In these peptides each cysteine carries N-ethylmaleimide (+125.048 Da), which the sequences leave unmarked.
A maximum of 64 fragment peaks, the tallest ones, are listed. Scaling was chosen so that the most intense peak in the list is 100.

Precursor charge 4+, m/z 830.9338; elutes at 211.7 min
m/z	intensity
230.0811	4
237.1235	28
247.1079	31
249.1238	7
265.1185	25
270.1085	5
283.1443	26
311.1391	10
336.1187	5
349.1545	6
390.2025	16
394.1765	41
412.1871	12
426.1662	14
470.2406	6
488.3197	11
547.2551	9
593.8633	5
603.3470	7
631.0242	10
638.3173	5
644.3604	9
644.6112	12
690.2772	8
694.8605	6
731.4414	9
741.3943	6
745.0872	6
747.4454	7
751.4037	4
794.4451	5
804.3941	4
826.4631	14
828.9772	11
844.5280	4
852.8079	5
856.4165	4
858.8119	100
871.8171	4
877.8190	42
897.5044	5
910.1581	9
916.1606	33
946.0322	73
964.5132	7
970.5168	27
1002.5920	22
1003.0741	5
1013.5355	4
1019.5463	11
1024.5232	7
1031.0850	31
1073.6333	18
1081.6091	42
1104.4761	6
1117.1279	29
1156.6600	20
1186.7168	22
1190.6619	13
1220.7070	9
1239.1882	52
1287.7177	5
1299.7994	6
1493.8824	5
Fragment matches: 488.32 y4, 603.35 y5 +D, 731.44 y6 +K, 844.53 y7 +I, 1002.59 y9 +GT, 1073.63 y10 +A, 1186.72 y11 +L, 593.86 y11^2+, 1299.80 y12 +I, 1493.88 y14 +GH, 747.45 y14^2+, 828.98 y15^2+ +Y, 897.50 y16^2+ +H, 946.03 y17^2+ +P, 631.02 y17^3+, 1031.09 y19^2+ +GL, 1081.61 y20^2+ +T, 1117.13 y21^2+ +A, 745.09 y21^3+, 1190.66 y22^2+ +F, 1239.19 y23^2+ +P, 826.46 y23^3+, 1287.72 y24^2+ +P, 858.81 y24^3+, 877.82 y25^3+ +G, 916.16 y26^3+ +D, 970.52 y27^3+ +Y, 1019.55 y28^3+ +F, 265.12 b2 +YT, 412.19 b3 +F, 690.28 b5 +YD, 247.11 b2-H2O, 394.18 b3-H2O, 237.12 a2, 249.12 int. TF, 270.11 int. DGP, 283.14 int. FY-CO, 311.14 int. FY, 336.12 int. YDG, 426.17 int. FYD
Rank 1: YTFYDGPPFATGLPHYGHILAGTIKDIVTR
Estimated confidence: 0.99
PTMs: none; Elemental formula: C157H230N38O42; Calculated mass: 3319.7030 Da; Precursor mass error: +0.9 ppm; Explained intensity: 83%; Bond coverage: 22 of 29; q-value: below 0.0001; Organism: Drosophila melanogaster; Measured neutral mass: 3319.706 Da

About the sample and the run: Origin (species): Drosophila melanogaster. Sample conditions: strain: S2R+; material: cells; genotype: control knockdown (lacZ dsRNA). The proteins were cleaved with trypsin. Spectra were recorded on Q Exactive Plus using HCD fragmentation.